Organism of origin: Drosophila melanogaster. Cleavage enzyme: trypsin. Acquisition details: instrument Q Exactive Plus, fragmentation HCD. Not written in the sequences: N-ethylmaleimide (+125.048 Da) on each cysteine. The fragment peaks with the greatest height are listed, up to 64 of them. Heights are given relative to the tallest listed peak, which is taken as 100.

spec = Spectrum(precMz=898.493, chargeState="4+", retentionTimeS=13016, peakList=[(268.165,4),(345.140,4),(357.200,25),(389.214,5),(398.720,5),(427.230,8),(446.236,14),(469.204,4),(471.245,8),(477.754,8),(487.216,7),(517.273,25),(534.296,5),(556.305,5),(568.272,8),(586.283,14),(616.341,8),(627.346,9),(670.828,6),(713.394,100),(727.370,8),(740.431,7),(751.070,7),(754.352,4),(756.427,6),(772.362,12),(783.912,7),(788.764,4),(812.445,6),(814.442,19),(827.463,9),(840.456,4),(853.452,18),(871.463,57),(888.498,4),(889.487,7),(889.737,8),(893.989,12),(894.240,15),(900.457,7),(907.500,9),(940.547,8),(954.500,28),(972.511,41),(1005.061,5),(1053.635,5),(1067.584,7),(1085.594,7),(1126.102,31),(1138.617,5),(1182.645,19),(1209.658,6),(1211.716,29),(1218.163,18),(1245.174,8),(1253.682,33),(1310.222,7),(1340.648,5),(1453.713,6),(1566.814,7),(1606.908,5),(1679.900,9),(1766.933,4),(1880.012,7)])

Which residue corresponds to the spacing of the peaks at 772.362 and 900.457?
Gap: 128.095 | Match: lysine (K) | Residue mass: 128.095

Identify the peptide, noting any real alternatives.
#1 ATGDAAVWKPEVDILLSLKNELAALTGTPVAGGQGK	almost certain

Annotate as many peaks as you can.
268.165 -> internal PVA | 345.140 -> b4 | 357.200 -> y8^2+ | 389.214 -> y4 | 398.720 -> y9-H2O^2+ | 427.230 -> y10-H2O^2+ | 446.236 -> y5 | 469.204 -> b6-H2O | 477.754 -> y11-H2O^2+ | 487.216 -> b6 | 517.273 -> y6 | 534.296 -> y12-H2O^2+ | 568.272 -> b7-H2O | 586.283 -> b7 | 616.341 -> y7 | 670.828 -> b13^2+ | 713.394 -> y8 | 727.370 -> b14^2+ | 751.070 -> b21^3+ | 754.352 -> b8-H2O | 772.362 -> b8 | 783.912 -> b15^2+ | 788.764 -> b22^3+ | 812.445 -> b23^3+ | 814.442 -> y9 | 840.456 -> b16^2+ | 853.452 -> y10-H2O | 871.463 -> y10 | 893.989 -> precursor-H2O^4+ | 894.240 -> precursor-NH3^4+ | 900.457 -> b9 | 907.500 -> b26^3+ | 954.500 -> y11-H2O | 972.511 -> y11 | 1067.584 -> y12-H2O | 1085.594 -> y12 | 1126.102 -> b21^2+ | 1138.617 -> y13-H2O | 1182.645 -> b22^2+ | 1209.658 -> y14-H2O | 1218.163 -> b23^2+ | 1245.174 -> b24-NH3^2+ | 1253.682 -> b24^2+ | 1310.222 -> b25^2+ | 1340.648 -> b13 | 1566.814 -> b15 | 1679.900 -> b16 | 1766.933 -> b17 | 1880.012 -> b18